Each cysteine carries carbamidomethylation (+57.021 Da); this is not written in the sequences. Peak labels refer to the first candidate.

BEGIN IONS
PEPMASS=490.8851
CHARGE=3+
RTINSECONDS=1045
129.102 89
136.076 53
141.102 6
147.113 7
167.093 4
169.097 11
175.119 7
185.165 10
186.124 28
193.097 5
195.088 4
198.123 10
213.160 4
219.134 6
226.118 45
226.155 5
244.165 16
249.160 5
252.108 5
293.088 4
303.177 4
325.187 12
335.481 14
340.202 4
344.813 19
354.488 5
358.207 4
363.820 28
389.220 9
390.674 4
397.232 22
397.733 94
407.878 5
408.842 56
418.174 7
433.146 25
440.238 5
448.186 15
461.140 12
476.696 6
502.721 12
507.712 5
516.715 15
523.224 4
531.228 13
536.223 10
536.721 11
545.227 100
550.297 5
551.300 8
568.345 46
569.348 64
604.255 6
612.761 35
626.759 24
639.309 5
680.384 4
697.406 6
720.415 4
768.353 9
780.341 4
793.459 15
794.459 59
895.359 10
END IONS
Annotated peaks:
y2	219.134
b2	252.108
b6	780.341
b6(2+)	390.674
b7	895.359
b7(2+)	448.186
b8(2+)	516.715
b9(2+)	545.227
b10(2+)	626.759
b8-18(2+)	507.712
b9-18(2+)	536.223
b9-17(2+)	536.721
immonium Y	136.076
First choice: HNERQDDHGYIS
Chance of being right: 0.98
Could also be: -
Elemental formula: C60H87N21O23; Monoisotopic mass: 1469.6284 Da; Bond coverage: 6 of 11; Protein: Alpha-crystallin A chain (CRYAA, P02470); Protein positions: 100-111; Precursor neutral mass: 1469.633 Da

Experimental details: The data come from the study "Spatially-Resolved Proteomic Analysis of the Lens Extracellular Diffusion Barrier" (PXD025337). Species sampled: Bos taurus. The sample: material: lens cortex (laser capture microdissected). Digestion was done with trypsin. For these measurements the instrument was Q Exactive Plus and fragmentation was done by HCD.